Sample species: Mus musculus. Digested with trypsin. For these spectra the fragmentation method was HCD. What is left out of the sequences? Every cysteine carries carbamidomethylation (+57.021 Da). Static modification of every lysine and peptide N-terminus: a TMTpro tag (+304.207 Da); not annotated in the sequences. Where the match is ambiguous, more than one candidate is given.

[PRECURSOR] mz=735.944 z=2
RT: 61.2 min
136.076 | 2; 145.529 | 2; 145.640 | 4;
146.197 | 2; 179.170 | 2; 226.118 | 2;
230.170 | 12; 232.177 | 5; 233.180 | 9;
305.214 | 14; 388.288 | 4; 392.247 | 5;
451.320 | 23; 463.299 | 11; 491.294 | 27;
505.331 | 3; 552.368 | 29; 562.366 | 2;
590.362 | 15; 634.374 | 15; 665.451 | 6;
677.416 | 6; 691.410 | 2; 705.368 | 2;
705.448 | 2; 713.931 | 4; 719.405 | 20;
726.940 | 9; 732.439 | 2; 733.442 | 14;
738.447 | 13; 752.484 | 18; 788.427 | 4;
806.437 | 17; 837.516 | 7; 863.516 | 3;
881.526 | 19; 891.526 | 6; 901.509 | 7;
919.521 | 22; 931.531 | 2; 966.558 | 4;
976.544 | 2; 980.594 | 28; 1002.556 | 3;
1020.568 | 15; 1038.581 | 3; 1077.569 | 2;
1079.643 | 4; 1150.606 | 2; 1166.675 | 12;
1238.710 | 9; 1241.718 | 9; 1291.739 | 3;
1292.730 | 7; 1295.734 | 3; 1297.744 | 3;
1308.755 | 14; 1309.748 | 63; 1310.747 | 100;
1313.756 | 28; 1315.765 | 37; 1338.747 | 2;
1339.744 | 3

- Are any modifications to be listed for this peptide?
  No modifications to list.

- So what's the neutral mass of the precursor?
  1469.873 Da [(m/z − 1.00728) × 2].

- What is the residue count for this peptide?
  A total of 7 residues.

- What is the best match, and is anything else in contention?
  {"WVESITK": 0.99}

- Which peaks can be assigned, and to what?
  552.37: y2; 980.59: y6; 491.29: b1; 451.32: y1; 919.52: b5; 719.41: b3; 881.53: y5; 752.48: y4; 806.44: b4; 1020.57: b6; 590.36: b2; 305.21: cleaved tag; 463.30: a1; 726.94: parent-H2O 2+; 901.51: b5-H2O; 665.45: y3; 891.53: a5; 788.43: b4-H2O; 1002.56: b6-H2O; 863.52: y5-H2O; 562.37: a2; 691.41: a3

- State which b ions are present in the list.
  b1, b2, b3, b4, b5 and b6.